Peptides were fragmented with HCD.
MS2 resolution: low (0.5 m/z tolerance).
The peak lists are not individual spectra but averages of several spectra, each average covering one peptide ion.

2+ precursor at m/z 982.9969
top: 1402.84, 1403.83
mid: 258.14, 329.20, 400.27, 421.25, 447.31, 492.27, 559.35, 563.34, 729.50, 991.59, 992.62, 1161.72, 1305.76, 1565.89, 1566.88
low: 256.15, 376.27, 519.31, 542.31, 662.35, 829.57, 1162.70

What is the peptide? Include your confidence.
WAAAYPGSGLYVGLPASER
Assignment confidence: 0.99

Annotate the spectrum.
* 1402.84 = y14
* 1403.83 = y14 isotope
* 329.20 = b3
* 559.35 = y5
* 729.50 = y7
* 991.59 = y9
* 258.14 = b2
* 1565.89 = y15
* 400.27 = b4
* 1305.76 = y13
* 1161.72 = y11
* 563.34 = b5
* 992.62 = y9 isotope
* 1566.88 = y15 isotope
* 1162.70 = y11 isotope
* 542.31 = y5-NH3

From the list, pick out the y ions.
y5, y7, y9, y11, y13, y14 and y15.

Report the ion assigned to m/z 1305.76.
You are looking at y13 at m/z 1305.76, which corresponds to the last 13 residues (GSGLYVGLPASER), charge 1+.

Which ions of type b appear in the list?
b2, b3, b4 and b5.